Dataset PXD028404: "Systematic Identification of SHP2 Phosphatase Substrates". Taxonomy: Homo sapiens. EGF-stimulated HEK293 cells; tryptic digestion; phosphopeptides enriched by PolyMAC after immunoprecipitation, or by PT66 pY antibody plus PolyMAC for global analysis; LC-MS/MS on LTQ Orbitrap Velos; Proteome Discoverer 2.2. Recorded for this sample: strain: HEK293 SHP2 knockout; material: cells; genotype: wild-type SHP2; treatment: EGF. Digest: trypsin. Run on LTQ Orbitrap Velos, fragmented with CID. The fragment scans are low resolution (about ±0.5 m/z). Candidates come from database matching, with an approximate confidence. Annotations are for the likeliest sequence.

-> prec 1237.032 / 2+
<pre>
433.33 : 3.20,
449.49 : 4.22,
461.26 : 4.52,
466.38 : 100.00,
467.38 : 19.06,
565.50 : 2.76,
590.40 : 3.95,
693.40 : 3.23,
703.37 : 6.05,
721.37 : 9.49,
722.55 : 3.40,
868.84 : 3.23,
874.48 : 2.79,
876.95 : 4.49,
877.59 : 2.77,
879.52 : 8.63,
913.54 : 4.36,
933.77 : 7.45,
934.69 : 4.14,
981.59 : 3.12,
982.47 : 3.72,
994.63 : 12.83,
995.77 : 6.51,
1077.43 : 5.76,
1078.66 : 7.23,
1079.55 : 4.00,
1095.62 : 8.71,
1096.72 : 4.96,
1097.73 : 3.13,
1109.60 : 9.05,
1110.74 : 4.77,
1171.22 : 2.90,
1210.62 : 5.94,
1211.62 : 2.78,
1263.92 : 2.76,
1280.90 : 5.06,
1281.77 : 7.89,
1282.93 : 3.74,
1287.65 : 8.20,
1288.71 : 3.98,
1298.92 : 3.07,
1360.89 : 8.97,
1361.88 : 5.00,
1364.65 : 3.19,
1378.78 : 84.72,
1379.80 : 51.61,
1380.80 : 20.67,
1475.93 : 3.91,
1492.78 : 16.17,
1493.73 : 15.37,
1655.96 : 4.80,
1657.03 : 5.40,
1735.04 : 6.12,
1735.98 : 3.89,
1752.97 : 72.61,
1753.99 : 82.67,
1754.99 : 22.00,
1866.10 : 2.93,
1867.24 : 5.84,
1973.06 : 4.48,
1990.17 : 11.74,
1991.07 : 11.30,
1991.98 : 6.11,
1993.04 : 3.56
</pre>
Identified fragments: 466.38: y4+ | 565.50: y5+ | 879.52: y7+ | 994.63: y8+ | 1109.60: y9+ | 1210.62: y10+ | 1281.77: y11+ | 1378.78: y12+ | 1492.78: y13+ | 1655.96: y14+ | 1752.97: y15+ | 876.95: y15++ | 1866.10: y16+ | 933.77: y16++ | 721.37: b6+ | 981.59: b8+ | 1095.62: b9+ | 1364.65: b12+ | 461.26: b4-H2O+ | 590.40: b5-H2O+ | 703.37: b6-H2O+ | 1078.66: b9-NH3+ | 693.40: a6+ | 467.38: y4+ 13C | 722.55: b6+ 13C | 995.77: y8+ 13C | 1079.55: b9-NH3+ 13C | 1096.72: b9+ 13C | 1110.74: y9+ 13C | 1211.62: y10+ 13C | 1282.93: y11+ 13C | 1379.80: y12+ 13C | 1493.73: y13+ 13C | 1657.03: y14+ 13C | 1753.99: y15+ 13C
Plausible peptides:
1. EEGYELPYNPATDDY[Phospho]AVPPPR - 0.99
Share of listed intensity explained: 77% | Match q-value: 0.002 | Protein: Docking protein 1 (DOK1, Q99704) | Position in protein: 395-415 | Precursor neutral mass: 2472.049 Da | Order not fixed by the main ion series: E1-E5, Y15-A16, P18-R21